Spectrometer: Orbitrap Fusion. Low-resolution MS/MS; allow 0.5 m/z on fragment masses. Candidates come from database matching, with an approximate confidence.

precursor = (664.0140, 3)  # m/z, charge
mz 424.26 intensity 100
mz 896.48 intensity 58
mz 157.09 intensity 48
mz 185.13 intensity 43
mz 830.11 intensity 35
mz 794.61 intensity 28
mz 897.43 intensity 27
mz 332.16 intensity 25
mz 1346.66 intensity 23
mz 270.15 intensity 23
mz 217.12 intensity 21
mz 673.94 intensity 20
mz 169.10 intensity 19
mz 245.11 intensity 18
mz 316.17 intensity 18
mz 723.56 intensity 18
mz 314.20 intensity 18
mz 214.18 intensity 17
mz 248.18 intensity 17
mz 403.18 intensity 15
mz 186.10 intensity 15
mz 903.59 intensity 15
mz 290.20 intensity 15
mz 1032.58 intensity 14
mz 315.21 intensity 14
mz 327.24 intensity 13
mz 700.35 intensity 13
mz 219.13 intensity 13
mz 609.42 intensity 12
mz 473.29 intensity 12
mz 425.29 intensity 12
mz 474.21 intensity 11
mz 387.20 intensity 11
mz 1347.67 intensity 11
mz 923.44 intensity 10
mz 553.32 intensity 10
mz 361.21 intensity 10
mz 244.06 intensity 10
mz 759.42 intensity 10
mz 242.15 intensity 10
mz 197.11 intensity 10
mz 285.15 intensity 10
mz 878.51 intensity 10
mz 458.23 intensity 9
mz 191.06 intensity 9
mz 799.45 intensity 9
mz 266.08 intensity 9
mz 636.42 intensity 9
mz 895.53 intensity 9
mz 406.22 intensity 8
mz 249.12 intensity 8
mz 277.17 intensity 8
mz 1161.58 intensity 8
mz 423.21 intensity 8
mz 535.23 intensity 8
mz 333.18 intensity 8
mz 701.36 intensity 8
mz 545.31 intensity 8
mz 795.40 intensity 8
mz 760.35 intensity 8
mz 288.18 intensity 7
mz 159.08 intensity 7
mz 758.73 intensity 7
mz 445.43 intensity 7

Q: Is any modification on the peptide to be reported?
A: Yes: a heavy SILAC label on K11 and a heavy SILAC label on K19.

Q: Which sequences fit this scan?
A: SPFAAAVGQEK(+8.01)PVFEPGDK(+8.01)
Match probability: 99%
Also possible: none found

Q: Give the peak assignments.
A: a2 157.09; b2 185.13; y2 270.15; y5++ 277.17; b3-H2O 314.20; y3 327.24; b3 332.16; b4 403.18; y4-H2O or b9-H2O++ 406.22; y4 424.26; y4 isotope 425.29; y5-H2O 535.23; b6 545.31; y5 553.32; y12++ 673.94; y6 700.35; b8 701.36; y13++ 723.56; y14++ 758.73; y15++ 794.61; y7 799.45; y16++ 830.11; y8-H2O 878.51; y8 896.48; y8 isotope 897.43; y17++ 903.59; y9 1032.58; y10 1161.58; y12 1346.66; y12 isotope 1347.67

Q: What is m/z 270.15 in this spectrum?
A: Identity of m/z 270.15: y2 - the last 2 residues (DK), charge 1+.